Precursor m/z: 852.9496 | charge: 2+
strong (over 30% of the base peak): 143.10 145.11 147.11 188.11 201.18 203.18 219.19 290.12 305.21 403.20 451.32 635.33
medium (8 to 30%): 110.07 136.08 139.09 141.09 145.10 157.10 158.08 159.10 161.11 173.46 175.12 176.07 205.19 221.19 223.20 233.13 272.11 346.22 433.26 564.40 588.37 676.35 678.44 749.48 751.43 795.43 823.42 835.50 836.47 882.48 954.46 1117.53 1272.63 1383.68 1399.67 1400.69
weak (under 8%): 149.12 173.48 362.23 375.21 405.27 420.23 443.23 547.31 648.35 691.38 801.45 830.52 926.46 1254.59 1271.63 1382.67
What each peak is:
y1 +K[iTRAQ8plex]: 451.32
y2 +H: 588.37
y3 +Y: 751.43
y4 +M: 882.48
y7 +NEF: 1272.63
b1 +[iTRAQ8plex]-Q: 433.26
b2 +N: 547.31
b3 +E: 676.35
b4 +F: 823.42
b5 +M: 954.46
b6 +Y: 1117.53
b7 +H: 1254.59
a1: 405.27
a3: 648.35
a4: 795.43
a5: 926.46
imm. H: 110.07
imm. Y: 136.08
cleaved tag: 305.21
Suggested sequence: [iTRAQ8plex]-QNEFMYHK[iTRAQ8plex]
P(correct): 0.99
Modifications: an iTRAQ 8-plex tag on the N-terminus and an iTRAQ 8-plex tag on K8; Calculated mass: 1703.8915 Da; Precursor error: -4.0 ppm; Bond coverage: 7 of 7; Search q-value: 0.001; Observed mass: 1703.885 Da; Stretches of unproven order: none

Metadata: Sample origin: Sus scrofa domesticus. Experimental condition: run type: fraction series; strain: Duroc x Landrace x Large White crossbred; material: longissimus dorsi skeletal muscle; multiplexed diets: control (1.31% lysine), lysine deficiency (0.83% lysine), lysine rescue, pooled reference; fraction: 12. For digestion, trypsin was used. Instrument = Orbitrap Fusion; fragmentation = HCD.